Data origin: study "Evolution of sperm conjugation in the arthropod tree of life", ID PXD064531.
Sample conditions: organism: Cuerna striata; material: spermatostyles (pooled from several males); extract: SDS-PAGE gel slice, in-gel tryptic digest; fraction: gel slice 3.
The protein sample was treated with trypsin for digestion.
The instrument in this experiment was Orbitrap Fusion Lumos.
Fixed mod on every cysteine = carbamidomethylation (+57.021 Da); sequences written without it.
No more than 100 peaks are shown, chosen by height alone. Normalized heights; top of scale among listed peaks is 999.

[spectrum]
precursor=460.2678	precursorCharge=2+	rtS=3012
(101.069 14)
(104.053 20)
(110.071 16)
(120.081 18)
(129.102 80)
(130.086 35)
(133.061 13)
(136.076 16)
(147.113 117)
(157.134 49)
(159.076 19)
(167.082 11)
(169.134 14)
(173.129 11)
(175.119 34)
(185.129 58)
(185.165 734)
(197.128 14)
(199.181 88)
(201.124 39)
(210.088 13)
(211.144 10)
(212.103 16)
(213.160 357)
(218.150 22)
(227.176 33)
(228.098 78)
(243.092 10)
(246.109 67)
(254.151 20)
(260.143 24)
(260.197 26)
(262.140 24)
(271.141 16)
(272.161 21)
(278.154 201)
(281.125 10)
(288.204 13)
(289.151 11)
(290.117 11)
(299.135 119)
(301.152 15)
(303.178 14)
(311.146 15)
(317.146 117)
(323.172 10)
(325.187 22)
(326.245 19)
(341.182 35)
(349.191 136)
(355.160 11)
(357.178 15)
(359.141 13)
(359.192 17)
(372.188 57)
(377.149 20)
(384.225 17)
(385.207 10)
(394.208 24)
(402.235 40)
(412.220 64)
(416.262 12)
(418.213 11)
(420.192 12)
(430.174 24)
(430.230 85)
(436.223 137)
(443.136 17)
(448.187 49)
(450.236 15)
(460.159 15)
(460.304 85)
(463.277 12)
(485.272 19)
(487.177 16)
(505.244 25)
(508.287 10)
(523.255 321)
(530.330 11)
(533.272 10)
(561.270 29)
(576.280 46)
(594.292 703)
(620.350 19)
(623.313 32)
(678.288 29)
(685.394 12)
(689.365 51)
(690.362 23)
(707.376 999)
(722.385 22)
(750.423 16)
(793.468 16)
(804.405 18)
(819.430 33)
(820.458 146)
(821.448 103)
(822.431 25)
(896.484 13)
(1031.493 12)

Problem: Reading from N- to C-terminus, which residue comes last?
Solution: Lysine, written K.

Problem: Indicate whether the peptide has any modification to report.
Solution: Modifications to report: none.

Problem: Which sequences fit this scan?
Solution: VLIASSAMK
Confidence: 0.99

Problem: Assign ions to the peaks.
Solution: 104.053 = imm. M; 129.102 = y1-H2O; 130.086 = y1-NH3; 147.113 = y1; 157.134 = internal-IA-CO; 159.076 = internal-AS; 185.129 = internal-IA; 185.165 = a2; 199.181 = internal-LI-CO; 213.160 = b2; 227.176 = internal-LI; 228.098 = internal-ASS-H2O; 246.109 = internal-ASS; 254.151 = internal-IAS-H2O; 260.143 = y2-H2O; 272.161 = internal-IAS; 278.154 = y2; 290.117 = internal-SAM; 317.146 = internal-ASSA; 326.245 = b3; 349.191 = y3; 359.192 = internal-IASS; 377.149 = internal-SSAM; 418.213 = y4-H2O; 436.223 = y4; 505.244 = y5-H2O; 523.255 = y5; 576.280 = y6-H2O; 594.292 = y6; 689.365 = y7-H2O; 690.362 = y7-H2O M+1; 707.376 = y7; 820.458 = y8

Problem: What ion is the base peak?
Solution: What appears at m/z 707.376 is y7, namely the last 7 residues (IASSAMK), charge 1+.

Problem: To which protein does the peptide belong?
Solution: Succinate--CoA ligase [ADP-forming] subunit beta, mitochondrial (g.31321, A0A1B6FWG5, Cuerna arida), residues 405 to 413.

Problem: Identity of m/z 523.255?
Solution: The peak at m/z 523.255 comes from y5, that is, the last 5 residues (SSAMK), charge 1+.